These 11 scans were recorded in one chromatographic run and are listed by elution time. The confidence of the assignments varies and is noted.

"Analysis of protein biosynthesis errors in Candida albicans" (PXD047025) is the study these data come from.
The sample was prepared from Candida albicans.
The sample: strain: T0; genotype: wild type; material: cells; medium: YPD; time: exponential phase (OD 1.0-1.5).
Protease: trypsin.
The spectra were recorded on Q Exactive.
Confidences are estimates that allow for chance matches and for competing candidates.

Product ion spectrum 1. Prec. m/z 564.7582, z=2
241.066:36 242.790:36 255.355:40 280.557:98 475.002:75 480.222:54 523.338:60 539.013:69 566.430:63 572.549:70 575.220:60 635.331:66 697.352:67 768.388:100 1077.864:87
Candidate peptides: {"GESSYESIEK": "weak"}
Peak labels: 768.39 (y6)

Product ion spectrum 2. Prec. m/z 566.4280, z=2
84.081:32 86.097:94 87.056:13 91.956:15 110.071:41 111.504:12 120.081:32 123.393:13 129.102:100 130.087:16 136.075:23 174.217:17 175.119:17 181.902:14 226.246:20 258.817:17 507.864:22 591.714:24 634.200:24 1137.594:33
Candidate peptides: no peptide assigned

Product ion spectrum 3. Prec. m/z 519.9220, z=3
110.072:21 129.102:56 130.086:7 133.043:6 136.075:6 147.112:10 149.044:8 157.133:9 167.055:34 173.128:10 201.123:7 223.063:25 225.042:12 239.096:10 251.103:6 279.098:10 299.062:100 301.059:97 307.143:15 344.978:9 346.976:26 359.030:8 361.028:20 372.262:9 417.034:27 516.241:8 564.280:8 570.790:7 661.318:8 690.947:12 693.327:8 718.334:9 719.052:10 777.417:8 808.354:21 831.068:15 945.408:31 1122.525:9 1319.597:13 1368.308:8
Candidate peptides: no confident match

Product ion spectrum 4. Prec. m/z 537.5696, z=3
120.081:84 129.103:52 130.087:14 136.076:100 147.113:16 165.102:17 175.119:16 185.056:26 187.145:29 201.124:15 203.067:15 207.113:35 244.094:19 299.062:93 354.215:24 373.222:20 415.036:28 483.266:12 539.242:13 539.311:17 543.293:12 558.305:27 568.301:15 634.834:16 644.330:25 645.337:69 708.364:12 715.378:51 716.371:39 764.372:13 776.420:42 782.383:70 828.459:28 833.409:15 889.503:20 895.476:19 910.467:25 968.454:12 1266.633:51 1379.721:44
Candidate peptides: unassigned

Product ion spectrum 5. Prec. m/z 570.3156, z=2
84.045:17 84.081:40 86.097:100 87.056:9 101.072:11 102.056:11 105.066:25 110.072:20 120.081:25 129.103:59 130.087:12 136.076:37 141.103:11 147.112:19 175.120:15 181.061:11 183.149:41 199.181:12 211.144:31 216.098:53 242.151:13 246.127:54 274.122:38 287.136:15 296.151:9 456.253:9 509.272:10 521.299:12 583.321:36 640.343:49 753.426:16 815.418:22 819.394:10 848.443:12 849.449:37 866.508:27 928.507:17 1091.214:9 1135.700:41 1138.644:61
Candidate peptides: no peptide assigned

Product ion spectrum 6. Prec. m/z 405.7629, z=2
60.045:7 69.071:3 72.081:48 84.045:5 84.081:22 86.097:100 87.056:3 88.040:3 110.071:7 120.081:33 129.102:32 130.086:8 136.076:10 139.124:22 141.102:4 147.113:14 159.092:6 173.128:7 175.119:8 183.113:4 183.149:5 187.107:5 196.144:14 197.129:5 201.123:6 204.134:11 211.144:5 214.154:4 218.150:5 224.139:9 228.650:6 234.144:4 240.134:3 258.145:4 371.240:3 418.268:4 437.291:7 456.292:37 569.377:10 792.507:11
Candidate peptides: {"QIIPIAR": "weak"}
Peak labels: 175.12 (y1), 456.29 (y4), 228.65 (y4²⁺), 569.38 (y5), 224.14 (b2-H2O), 214.15 (a2), 84.05 (imm Q-NH3), 86.10 (imm L/I)

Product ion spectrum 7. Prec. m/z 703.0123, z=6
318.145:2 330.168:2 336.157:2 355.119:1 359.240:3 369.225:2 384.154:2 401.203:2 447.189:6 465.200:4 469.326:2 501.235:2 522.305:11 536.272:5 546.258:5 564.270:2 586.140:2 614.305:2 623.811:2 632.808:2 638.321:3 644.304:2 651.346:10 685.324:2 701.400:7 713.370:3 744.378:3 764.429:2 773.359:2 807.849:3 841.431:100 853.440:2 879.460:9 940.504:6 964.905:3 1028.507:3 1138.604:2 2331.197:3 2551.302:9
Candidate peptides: unknown

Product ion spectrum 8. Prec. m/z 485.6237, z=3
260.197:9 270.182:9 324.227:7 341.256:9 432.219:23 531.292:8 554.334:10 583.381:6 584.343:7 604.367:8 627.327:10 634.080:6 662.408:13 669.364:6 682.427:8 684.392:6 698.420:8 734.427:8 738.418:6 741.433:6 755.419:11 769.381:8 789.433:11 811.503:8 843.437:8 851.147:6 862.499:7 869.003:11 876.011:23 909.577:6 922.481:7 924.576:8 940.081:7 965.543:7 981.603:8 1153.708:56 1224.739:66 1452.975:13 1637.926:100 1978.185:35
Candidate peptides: {"IIDKLIDIVGAER": "moderate"}
Peak labels: 432.22 (y4), 531.29 (y5), 583.38 (b5), 811.50 (b7), 924.58 (b8)

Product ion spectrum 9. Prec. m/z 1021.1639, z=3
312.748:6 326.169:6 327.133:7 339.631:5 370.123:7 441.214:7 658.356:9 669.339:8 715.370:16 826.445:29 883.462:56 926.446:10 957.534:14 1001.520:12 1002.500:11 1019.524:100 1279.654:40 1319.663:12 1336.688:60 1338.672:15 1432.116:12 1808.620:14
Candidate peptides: none found

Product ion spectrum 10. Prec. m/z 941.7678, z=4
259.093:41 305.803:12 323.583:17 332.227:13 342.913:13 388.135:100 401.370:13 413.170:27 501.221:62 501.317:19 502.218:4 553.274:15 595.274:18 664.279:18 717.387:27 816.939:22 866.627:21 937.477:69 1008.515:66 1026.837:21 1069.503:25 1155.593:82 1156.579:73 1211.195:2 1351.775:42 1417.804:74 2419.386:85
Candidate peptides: {"(+42.01)-SEEIISFTNPALGPLPTKAPQLPSNVLDLFSLKGK": "weak"}
Peak labels: 332.23 (y3), 1417.80 (y13), 259.09 (b2), 388.14 (b3), 501.22 (b4)
Likely also present: DPEAISLAWSADGQNLFAGYTDNVIR (3+, m/z 941.79): 413.17 (b4), 501.32 (y4), 717.39 (y6), 937.48 (y8), 1008.52 (y9)

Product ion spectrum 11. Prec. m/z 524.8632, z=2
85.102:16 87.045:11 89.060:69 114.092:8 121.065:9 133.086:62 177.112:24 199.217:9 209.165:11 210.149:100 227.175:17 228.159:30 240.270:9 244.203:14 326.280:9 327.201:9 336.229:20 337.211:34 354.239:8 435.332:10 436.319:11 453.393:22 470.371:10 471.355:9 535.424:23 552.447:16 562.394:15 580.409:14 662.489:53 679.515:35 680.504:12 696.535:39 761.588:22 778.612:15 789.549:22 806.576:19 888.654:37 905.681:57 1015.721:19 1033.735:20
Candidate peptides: none found